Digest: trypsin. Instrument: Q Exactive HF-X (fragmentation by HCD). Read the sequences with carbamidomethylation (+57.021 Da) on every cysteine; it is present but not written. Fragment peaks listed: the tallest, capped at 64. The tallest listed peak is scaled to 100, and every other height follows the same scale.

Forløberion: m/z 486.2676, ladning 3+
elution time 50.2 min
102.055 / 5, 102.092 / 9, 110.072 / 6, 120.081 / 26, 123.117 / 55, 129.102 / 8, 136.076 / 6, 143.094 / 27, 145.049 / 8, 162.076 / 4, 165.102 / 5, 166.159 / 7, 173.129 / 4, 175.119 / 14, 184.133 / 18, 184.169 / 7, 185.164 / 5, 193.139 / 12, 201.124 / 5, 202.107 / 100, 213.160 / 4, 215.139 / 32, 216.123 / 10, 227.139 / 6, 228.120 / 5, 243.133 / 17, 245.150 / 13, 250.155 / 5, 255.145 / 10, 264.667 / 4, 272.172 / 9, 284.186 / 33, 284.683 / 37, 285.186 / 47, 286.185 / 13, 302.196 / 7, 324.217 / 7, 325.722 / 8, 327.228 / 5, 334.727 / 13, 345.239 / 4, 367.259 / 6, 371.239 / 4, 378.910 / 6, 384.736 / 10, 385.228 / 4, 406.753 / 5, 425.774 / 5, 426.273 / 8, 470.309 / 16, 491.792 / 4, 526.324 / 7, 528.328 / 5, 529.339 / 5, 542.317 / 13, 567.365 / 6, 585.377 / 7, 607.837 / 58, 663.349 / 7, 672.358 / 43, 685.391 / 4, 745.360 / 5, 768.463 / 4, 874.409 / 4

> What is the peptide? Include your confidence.
#1 IEMTLRQDVVPR 99%

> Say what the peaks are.
102.055 = imm. E, 175.119 = y1, 215.139 = a2, 243.133 = b2, 255.145 = y2-NH3, 272.172 = y2, 371.239 = y3, 470.309 = y4, 491.792 = y8²⁺, 542.317 = y9²⁺, 607.837 = y10²⁺, 663.349 = y11-H2O²⁺, 672.358 = y11²⁺

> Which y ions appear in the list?
y1, y2, y3, y4, y8, y9, y10 and y11.